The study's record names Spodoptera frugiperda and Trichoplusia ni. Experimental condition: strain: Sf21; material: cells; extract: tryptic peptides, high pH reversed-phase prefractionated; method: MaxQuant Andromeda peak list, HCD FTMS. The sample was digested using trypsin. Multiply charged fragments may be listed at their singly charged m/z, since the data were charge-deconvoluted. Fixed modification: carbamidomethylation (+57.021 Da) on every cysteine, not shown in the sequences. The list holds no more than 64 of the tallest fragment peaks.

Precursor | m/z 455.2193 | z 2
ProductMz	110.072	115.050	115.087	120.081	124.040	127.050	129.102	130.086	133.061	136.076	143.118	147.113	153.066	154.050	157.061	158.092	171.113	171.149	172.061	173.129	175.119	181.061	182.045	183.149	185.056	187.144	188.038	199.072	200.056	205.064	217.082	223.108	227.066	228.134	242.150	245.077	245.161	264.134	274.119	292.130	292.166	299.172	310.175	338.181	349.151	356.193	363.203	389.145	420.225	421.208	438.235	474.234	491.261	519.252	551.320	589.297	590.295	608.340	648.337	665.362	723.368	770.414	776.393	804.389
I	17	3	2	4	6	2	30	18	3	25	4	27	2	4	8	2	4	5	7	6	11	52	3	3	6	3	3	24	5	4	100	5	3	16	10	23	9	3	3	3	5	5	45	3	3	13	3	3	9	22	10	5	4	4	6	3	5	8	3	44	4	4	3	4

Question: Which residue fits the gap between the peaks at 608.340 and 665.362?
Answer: The residue matching the gap of 57.022 is glycine (G), residue mass 57.021.

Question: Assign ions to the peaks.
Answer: int(GG) = 115.050, y1-H2O = 129.102, y1-NH3 = 130.086, imm Y = 136.076, int(GL-CO) = 143.118, y1 = 147.113, int(GL) = 171.113, a2 = 217.082, b2-H2O = 227.066, int(GGL) = 228.134, int(LQ) = 242.150, b2 = 245.077, int(QY-CO) = 264.134, int(QY) = 292.130, y2-H2O = 292.166, int(GLQ) = 299.172, y2 = 310.175, int(GGLQ) = 356.193, y3-H2O = 420.225, y3-NH3 = 421.208, y3 = 438.235, y4 = 551.320, y5 = 608.340, y6-NH3 = 648.337, y6 = 665.362, y7-H2O = 776.393

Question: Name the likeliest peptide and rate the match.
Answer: DEGGLQYK
How sure: 0.99
Alternative assignments: n/a